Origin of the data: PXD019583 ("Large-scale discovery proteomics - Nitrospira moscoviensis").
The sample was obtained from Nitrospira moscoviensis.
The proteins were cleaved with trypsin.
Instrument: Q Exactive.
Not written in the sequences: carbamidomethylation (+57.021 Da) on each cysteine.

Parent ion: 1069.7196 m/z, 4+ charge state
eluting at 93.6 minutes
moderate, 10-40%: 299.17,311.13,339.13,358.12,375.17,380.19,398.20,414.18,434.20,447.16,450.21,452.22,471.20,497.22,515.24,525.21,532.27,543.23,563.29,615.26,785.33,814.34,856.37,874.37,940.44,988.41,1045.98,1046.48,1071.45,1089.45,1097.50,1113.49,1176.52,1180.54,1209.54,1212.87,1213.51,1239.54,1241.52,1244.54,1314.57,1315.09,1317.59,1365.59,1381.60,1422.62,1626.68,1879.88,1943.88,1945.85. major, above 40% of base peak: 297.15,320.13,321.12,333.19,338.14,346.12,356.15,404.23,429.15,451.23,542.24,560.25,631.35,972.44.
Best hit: ANCTLPGAATGCSTANTFENFFPTNHIHMGYM[Oxidation]DVQAWK, probability 0.60 or ANCTLPGAATGCSTANTFENFFPTNHIHM[Oxidation]GYMDVQAWK, probability 0.30
Same sequence; the site is what is uncertain.
Protein match: Alginate export domain-containing protein (NITMOv2_4425, A0A0K2GIM6)
Taxon: Nitrospira moscoviensis
Peak annotations (first sequence):
internal PGAA: 297.15
internal VQA: 299.17
y(2)+: 333.19
b(3)+: 346.12
internal CTL: 375.17
internal PGAAT: 398.20
y(3)+: 404.23
b(4)-H2O+: 429.15
internal ANTF: 434.20
b(4)+: 447.16
internal PTNH: 450.21
b(5)-H2O+: 542.24
b(5)-NH3+: 543.23
b(5)+: 560.25
internal PTNHI: 563.29
y(5)+: 631.35
y(16)-CH4SO++: 940.44
y(16)++: 972.44
y(17)++: 1045.98
y(17)++ M+1: 1046.48
y(9)+: 1113.49
y(19)++: 1176.52
y(10)-CH4SO+: 1180.54
y(33)+++: 1239.54
y(10)+: 1244.54
y(11)-CH4SO+: 1317.59
y(11)+: 1381.60
y(16)-CH4SO+: 1879.88
y(16)+: 1943.88